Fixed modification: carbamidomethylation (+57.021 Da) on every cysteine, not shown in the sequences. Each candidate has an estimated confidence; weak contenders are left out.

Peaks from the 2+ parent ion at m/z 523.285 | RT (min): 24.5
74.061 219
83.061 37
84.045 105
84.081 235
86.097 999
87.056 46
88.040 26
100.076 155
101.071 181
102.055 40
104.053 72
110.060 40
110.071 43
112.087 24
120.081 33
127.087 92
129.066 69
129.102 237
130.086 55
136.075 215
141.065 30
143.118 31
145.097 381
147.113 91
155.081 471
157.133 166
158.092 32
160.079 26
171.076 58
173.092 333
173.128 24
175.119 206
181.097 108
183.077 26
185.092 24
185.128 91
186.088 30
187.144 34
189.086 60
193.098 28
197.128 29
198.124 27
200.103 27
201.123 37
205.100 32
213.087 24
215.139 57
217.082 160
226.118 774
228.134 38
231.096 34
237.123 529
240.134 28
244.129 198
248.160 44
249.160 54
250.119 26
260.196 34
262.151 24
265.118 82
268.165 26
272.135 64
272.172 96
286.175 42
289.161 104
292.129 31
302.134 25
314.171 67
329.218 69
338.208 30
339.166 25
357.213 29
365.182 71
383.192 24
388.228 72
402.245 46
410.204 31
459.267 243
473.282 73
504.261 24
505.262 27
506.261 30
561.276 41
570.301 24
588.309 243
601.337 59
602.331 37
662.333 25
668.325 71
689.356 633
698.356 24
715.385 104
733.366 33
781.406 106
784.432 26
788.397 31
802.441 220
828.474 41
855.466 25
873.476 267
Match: ATALTEAVNR, probability 99%
Modified residues: none; Chemical formula: C43H76N14O16; Monoisotopic mass: 1044.5564 Da; Share of listed intensity explained: 60%; Cleavages seen: 8 of 9; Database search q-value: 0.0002; Residues the ladder does not order: A1-T2
Peak labels: y1 (175.119), y2 (289.161), y3 (388.228), y4 (459.267), y5 (588.309), y6 (689.356), y7 (802.441), y8 (873.476), b2 (173.092), b3 (244.129), b4 (357.213), y1-17 (158.092), y2-17 (272.135), y5-18 (570.301), y7-18 (784.432), y8-18 (855.466), b2-18 (155.081), b3-18 (226.118), a2 (145.097), a4 (329.218), int AL-28 (157.133), int AL (185.128), int LT-28 (187.144), int LT-18 (197.128), int TE-18 (213.087), int LT (215.139), int TE (231.096), int TAL-18 (268.165), int TAL (286.175), int TEA (302.134), T immonium (74.061), E-18 immonium (84.045), L/I immonium (86.097), N immonium (87.056), E immonium (102.055), R-17 immonium (112.087)
Likely also present: TDINQALNR (2+), giving b2 (217.082), y3 (402.245), y4 (473.282), y5 (601.337), y6 (715.385)

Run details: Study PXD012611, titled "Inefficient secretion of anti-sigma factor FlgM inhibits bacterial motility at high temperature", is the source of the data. The analysed material came from Escherichia coli. Sample details: run type: fraction series; material: cells; pool: peptides of all growth temperatures (37°C and 42°C); extract: high pH reversed-phase peptide fraction. Proteolysis: trypsin. The spectra were recorded on Q Exactive.